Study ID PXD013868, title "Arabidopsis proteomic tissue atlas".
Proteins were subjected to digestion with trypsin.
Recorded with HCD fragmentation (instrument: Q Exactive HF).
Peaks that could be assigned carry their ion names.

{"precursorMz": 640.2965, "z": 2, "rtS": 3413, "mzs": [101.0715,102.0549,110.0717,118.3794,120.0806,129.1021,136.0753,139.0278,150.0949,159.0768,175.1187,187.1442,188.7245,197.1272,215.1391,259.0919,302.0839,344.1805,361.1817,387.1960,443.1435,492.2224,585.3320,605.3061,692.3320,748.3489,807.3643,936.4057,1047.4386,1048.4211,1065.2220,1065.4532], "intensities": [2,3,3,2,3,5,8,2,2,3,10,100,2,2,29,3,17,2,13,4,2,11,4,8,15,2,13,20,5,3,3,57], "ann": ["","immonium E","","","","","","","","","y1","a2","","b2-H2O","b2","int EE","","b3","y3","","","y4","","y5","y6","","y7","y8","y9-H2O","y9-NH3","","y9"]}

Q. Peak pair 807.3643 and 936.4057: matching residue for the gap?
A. Gap: 129.0414 | Match: glutamate (E) | Residue mass: 129.0426

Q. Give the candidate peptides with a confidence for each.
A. TIEEDSLMGER
Match probability: 99%
Other contenders: none in contention

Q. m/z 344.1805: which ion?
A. What appears at m/z 344.1805 is b3, namely the first 3 residues (TIE), charge 1+.

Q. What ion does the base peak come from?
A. The peak at m/z 187.1442 is the ion a2, which here means the first 2 residues (TI), charge 1+, minus CO.

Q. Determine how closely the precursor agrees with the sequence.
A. The theoretical value, m/z 640.2954, yields a relative error of +1.8 ppm.

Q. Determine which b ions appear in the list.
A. b2 and b3.